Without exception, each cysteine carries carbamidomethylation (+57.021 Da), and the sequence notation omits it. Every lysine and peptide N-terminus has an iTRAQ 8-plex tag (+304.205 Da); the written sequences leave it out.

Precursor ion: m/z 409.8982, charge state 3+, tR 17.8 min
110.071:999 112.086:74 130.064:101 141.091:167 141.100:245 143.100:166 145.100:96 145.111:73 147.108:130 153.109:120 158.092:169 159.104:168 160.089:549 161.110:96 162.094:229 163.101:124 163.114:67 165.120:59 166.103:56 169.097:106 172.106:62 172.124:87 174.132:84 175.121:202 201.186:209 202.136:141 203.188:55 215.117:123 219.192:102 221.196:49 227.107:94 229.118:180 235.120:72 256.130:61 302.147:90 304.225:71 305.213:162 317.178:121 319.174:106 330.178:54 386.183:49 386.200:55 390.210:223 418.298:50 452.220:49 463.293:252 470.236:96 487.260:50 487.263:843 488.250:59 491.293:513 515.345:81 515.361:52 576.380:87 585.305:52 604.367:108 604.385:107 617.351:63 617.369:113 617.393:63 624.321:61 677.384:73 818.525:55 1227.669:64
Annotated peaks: 175.121 (y1); 319.174 (y3); 160.089 (y3^2+); 390.210 (y4); 487.263 (y5); 624.321 (y6); 491.293 (b1); 604.385 (b2); 158.092 (y1-NH3); 215.117 (y2-NH3); 302.147 (y3-NH3); 470.236 (y5-NH3); 463.293 (a1); 576.380 (a2); 169.097 (int. PA); 235.120 (int. HP); 256.130 (int. PAS); 110.071 (immonium H); 112.086 (immonium R-NH3); 305.213 (intact tag)
Candidate sequences:
#1 WIHPASGR - firm
Explained intensity: 54% | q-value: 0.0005 | Taxon: Mus musculus

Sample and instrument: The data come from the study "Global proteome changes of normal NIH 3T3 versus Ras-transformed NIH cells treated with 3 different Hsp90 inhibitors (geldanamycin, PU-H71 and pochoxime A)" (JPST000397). Source organism: Mus musculus. The proteins had been digested by trypsin. Spectra were acquired on TripleTOF 5600.